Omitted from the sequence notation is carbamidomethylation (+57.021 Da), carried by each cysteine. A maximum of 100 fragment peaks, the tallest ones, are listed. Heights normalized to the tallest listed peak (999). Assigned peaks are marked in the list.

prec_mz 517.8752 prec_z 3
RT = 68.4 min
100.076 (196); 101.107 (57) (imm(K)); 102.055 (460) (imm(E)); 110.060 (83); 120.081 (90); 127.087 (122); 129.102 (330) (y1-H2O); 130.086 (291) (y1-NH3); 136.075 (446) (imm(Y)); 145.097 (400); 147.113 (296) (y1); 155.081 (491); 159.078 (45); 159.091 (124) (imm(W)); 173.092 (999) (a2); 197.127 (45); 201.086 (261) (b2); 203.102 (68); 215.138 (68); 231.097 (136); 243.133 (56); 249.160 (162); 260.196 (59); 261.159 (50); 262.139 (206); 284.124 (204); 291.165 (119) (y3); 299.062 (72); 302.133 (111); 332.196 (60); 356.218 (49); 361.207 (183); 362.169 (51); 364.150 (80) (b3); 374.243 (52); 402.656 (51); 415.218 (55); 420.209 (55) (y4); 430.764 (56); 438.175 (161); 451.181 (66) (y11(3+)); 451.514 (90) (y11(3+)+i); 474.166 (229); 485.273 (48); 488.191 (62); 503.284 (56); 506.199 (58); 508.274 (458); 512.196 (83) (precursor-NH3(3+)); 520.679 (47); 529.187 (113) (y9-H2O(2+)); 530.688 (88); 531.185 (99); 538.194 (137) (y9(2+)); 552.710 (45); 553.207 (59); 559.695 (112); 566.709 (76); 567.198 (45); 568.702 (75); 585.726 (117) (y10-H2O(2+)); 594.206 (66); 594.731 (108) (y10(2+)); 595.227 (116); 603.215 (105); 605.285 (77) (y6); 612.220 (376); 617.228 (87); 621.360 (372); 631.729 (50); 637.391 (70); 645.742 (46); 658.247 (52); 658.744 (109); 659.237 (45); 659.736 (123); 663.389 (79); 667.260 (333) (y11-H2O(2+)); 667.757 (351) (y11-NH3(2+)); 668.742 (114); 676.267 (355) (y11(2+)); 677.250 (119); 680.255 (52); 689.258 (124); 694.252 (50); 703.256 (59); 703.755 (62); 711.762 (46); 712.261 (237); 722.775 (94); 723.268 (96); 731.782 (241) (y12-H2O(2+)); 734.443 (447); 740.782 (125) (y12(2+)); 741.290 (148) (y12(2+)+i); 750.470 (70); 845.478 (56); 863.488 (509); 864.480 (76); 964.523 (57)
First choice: AEYIWMDGQEGSK and a calcium ion in place of two protons (+37.947 Da), position not fixed by the fragments [highly likely]
Precursor neutral mass: 1550.604 Da

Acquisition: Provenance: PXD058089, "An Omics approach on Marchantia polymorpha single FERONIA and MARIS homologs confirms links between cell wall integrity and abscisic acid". Species: Marchantia polymorpha. Conditions of this sample: run type: fraction series; material: thallus with rhizoids; pooled conditions: Tak-1, Tak-2, Mpfer-1, Mpmri-1; extract: strong cation exchange fractionation; fraction: SCX fraction 5. Proteolysis: trypsin. The mass spectrometer used was Q Exactive Plus, with HCD as the fragmentation method.